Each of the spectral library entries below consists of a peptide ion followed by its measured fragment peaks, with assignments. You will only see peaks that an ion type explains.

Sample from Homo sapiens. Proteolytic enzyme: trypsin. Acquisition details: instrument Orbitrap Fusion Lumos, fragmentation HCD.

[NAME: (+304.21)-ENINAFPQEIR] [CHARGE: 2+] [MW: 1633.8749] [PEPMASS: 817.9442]
120.081 203 = imm(F)
175.119 551 = y1
288.203 785 = y2
305.214 176 = cleaved tag
355.161 373 = int. PQE
406.262 147 = a1
434.257 450 = b1
468.246 149 = int. PQEI
548.300 464 = b2
625.331 428 = y5-NH3
633.390 199 = a3
642.357 677 = y5
661.384 321 = b3
775.427 444 = b4
789.424 260 = y6
808.940 128 = prec-H2O(2+)
809.432 439 = prec-NH3(2+)
846.464 765 = b5
860.462 224 = y7
957.479 118 = y8-NH3
965.538 254 = a6
974.505 568 = y8
993.533 1000 = b6
1087.589 329 = y9
1184.606 119 = y10-NH3
1201.631 792 = y10
1347.684 188 = b9
END
Confidence: firm

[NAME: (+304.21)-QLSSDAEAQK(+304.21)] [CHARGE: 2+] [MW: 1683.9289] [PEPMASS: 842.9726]
305.214 365 = cleaved tag
405.278 234 = a1
433.273 974 = b1
451.320 883 = y1
518.364 150 = a2
546.357 577 = b2
562.351 63 = y2-NH3
579.379 440 = y2
605.394 63 = a3
633.390 359 = b3
650.416 772 = y3
692.425 66 = a4
720.421 173 = b4
779.458 264 = y4
833.966 311 = prec-H2O(2+)
835.448 1000 = b5
850.495 824 = y5
906.485 316 = b6
965.522 202 = y6
1007.532 105 = a7
1035.527 954 = b7
1052.554 331 = y7
1106.565 598 = b8
1121.571 54 = y8-H2O
1139.586 645 = y8
1206.629 64 = a9
1216.609 50 = b9-H2O
1234.624 506 = b9
1252.666 631 = y9
END
Confidence: firm

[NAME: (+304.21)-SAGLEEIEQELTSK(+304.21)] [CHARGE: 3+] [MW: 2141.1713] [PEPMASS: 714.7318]
197.128 41 = int. LT-H2O
215.139 77 = int. LT
230.113 25 = int. EQ-CO
240.097 180 = int. EQ-H2O
241.081 86 = int. EE-H2O
243.134 85 = int. LE
258.108 184 = int. EQ
259.092 91 = int. EE
305.214 39 = cleaved tag
354.165 37 = int. LEE-H2O
369.140 70 = int. EQE-H2O
371.192 59 = int. IEQ
372.176 24 = int. LEE
387.151 51 = int. EQE
392.246 49 = b1
451.320 354 = y1
463.284 53 = b2
496.290 27 = y6-H2O(2+)
500.234 26 = int. EIEQ
520.305 157 = b3
538.352 523 = y2
605.395 26 = a4
621.389 31 = y3-H2O
633.389 314 = b4
639.400 635 = y3
734.473 28 = y4-H2O
752.484 250 = y4
762.432 370 = b5
863.479 43 = a6
873.462 35 = b6-H2O
881.525 90 = y5
891.474 1000 = b6
976.564 40 = a7
986.547 24 = b7-H2O
992.561 32 = y6-NH3
1004.558 404 = b7
1009.586 53 = y6
1115.585 22 = b8-H2O
1120.613 24 = y7-H2O
1133.600 356 = b8
1138.630 27 = y7
1261.660 42 = b9
1390.701 51 = b10
END
Confidence: firm

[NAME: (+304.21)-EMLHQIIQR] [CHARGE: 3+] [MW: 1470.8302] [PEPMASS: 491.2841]
110.072 977 = imm(H)
158.093 35 = y1-NH3
175.119 274 = y1
214.155 46 = int. QI-CO
242.150 78 = int. QI
251.151 28 = int. LH
266.125 93 = int. HQ
286.151 136 = y2-NH3
303.178 115 = y2
355.235 30 = int. QII
379.210 45 = int. LHQ
397.736 211 = y6(2+)
399.236 55 = y3-NH3
406.263 33 = a1
408.225 194 = b4(2+)
416.262 296 = y3
434.258 482 = b1
472.254 259 = b5(2+)
485.610 93 = prec-NH3(3+)
512.320 21 = y4-NH3
519.798 26 = y8(2+)
528.797 64 = b6(2+)
529.346 619 = y4
537.304 97 = a2
565.299 937 = b2
640.379 188 = y5-NH3
650.388 220 = a3
657.405 979 = y5
678.383 1000 = b3
777.437 51 = y6-NH3
787.447 37 = a4
794.464 428 = y6
815.442 101 = b4
907.548 120 = y7
1038.588 123 = y8
END
Confidence: firm